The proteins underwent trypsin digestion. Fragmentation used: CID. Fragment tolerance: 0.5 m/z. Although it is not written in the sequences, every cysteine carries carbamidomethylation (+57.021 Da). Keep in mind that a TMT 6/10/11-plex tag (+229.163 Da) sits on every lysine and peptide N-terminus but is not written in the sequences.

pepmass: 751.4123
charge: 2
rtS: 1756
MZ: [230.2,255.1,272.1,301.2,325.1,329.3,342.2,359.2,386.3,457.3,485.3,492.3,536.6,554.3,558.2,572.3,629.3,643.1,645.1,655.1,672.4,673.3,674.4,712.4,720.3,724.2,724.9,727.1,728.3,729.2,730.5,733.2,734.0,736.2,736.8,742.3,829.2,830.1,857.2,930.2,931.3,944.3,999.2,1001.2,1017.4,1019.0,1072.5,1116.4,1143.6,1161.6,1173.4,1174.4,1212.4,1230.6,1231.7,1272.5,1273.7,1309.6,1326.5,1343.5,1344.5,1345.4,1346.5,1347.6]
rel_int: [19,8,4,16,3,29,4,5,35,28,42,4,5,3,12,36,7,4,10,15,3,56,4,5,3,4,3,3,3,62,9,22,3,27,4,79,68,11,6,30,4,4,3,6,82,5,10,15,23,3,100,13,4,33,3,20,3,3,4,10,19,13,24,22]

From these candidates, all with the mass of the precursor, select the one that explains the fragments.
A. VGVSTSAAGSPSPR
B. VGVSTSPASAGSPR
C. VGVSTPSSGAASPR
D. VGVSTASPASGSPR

Answer: C
Per candidate, the matched b and y ions number 15 for A, 17 for B, 20 for C and 15 for D.

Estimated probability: 99%
Fragment matches:
255.1: y2-NH3
272.1: y2
301.2: a1
329.3: b1
342.2: y3-NH3
359.2: y3
386.3: b2
457.3: a3
485.3: b3
554.3: b4-H2O
558.2: y6
572.3: b4
645.1: y7
655.1: b5-H2O
673.3: b5
674.4: b5 isotope
742.3: prec-H2O++
829.2: y9
830.1: y9 isotope
857.2: b7
930.2: y10
931.3: y10 isotope
944.3: b8
1017.4: y11
1072.5: b10
1116.4: y12
1143.6: b11
1173.4: y13
1174.4: y13 isotope
1230.6: b12
1231.7: b12 isotope
1309.6: b13-H2O